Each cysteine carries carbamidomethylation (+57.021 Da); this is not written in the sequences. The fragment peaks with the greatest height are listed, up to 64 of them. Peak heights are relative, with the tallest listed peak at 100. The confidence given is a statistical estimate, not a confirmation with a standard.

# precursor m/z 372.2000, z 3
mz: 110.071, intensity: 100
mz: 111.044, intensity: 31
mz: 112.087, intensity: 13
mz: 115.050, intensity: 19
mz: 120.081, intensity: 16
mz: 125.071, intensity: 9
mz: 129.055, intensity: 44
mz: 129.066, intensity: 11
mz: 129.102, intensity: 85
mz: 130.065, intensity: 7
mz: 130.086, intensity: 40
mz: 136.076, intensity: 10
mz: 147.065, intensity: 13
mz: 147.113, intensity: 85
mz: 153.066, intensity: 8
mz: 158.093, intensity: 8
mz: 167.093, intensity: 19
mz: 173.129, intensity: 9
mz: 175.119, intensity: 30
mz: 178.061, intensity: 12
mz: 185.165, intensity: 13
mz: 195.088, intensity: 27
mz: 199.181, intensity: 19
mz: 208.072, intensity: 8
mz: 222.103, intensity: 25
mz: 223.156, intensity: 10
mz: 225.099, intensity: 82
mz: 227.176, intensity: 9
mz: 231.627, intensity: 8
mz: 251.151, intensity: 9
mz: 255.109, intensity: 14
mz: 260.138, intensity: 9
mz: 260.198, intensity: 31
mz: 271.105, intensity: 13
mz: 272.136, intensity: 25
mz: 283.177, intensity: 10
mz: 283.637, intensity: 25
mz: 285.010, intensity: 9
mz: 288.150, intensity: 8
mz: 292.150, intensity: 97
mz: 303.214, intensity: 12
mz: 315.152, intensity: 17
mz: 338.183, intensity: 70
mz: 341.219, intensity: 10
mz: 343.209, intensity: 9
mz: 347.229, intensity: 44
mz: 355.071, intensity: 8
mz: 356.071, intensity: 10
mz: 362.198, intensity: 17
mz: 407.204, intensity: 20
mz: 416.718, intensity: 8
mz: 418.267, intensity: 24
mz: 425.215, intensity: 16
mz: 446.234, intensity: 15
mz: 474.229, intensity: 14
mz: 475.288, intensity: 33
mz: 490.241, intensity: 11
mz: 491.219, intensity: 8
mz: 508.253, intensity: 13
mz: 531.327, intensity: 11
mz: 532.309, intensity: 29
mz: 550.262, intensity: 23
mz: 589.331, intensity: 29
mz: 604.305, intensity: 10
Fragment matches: y1 +K (147.113); y2 +L (260.198); y3 +S (347.229); y4 +A (418.267); y5 +G (475.288); y6 +G (532.309); y7 +G (589.331); b2 +SH (225.099); b3 +I (338.183); b4 +S (425.215); y1-H2O (129.102); y1-NH3 (130.086); b4-H2O (407.204); b5-H2O (508.253); GG internal (115.050); GA internal (129.066); HI-CO internal (223.156); HI internal (251.151); immonium H (110.071)
Interpretation: SHISTGGGASLK
Assignment confidence: very strong
Mods: none; Theoretical neutral mass: 1113.5778 Da; Share of listed intensity explained: 51%; Backbone bonds with an ion: 10 of 11; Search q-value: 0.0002

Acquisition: Enzyme used for proteolysis: trypsin. Acquisition: HCD on Orbitrap Exploris 480.